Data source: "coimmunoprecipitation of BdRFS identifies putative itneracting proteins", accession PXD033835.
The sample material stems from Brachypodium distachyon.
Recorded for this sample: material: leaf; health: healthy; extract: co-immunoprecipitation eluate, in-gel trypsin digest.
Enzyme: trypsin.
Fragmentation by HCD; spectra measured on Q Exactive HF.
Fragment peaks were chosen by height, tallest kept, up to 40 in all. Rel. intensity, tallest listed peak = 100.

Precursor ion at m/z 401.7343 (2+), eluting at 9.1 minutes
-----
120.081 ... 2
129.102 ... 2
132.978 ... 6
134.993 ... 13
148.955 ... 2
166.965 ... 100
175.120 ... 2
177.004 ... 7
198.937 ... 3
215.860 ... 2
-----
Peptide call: VNAMLVR
Confidence in the match: 60%
Also possible: something unlisted, probability 40%
Identified fragments:
- y(1), 175.120